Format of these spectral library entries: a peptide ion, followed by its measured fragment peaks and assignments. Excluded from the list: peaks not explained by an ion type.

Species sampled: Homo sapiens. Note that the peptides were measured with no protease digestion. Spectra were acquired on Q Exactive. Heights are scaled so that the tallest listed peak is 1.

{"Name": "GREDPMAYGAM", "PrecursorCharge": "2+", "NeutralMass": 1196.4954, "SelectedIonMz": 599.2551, "peaks": [[84.045, 0.058, "Imm-E-18"], [102.056, 0.074, "Imm-E"], [104.053, 0.326, "Imm-M"], [136.076, 0.871, "Imm-Y"], [150.058, 0.932, "y1"], [201.106, 0.041, "internal PM-28"], [207.111, 0.034, "internal AY-28"], [221.094, 0.411, "y2"], [229.100, 0.038, "internal PM"], [235.108, 0.040, "internal AY"], [278.117, 0.049, "y3"], [292.129, 0.187, "internal AYG"], [440.190, 0.038, "b4-18"], [441.177, 0.045, "y4"], [458.199, 0.857, "b4"], [555.258, 0.036, "b5"], [658.298, 0.121, "a6"], [686.293, 0.299, "b6"], [729.335, 0.348, "a7"], [740.305, 0.038, "y7"], [757.331, 1.000, "b7"], [892.398, 0.365, "a8"], [920.394, 0.248, "b8"], [949.419, 0.189, "a9"], [977.416, 0.725, "b9"], [1020.457, 0.397, "a10"], [1048.452, 0.185, "b10"]]}
Confidence: firm

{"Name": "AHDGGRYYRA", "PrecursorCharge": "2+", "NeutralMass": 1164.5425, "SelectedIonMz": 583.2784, "peaks": [[110.072, 0.182, "Imm-H"], [112.087, 0.032, "Imm-R-17"], [181.109, 0.116, "a2"], [209.104, 0.363, "b2"], [253.093, 0.026, "internal HD"], [324.130, 0.034, "b3"], [409.218, 0.025, "y3"], [538.755, 0.042, "b9^2+"], [572.284, 0.087, "y4"], [574.273, 0.026, "precursor-18^2+"], [825.400, 0.104, "y7-17"], [842.427, 1.000, "y7"], [939.444, 0.051, "y8-18"], [940.429, 0.515, "y8-17"], [957.455, 0.924, "y8"], [1059.480, 0.088, "b9-17"], [1077.492, 0.156, "y9-17"], [1094.513, 0.496, "y9"], [1165.550, 0.889, "precursor"]]}
Confidence: firm

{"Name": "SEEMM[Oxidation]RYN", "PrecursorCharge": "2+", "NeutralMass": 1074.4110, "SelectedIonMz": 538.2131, "peaks": [[84.045, 0.213, "Imm-E-18"], [102.055, 0.256, "Imm-E"], [133.061, 0.199, "y1"], [136.076, 0.170, "Imm-Y"], [189.087, 1.000, "a2"], [217.082, 0.630, "b2"], [346.124, 0.125, "b3"], [435.197, 0.093, "y3-17"], [452.227, 0.151, "y3"], [535.263, 0.198, "y4-64"], [599.264, 0.186, "y4"], [666.303, 0.371, "y5-64"], [730.302, 0.216, "y5"], [795.346, 0.734, "y6-64"], [842.319, 0.091, "y6-17"], [859.344, 0.315, "y6"]]}
Confidence: good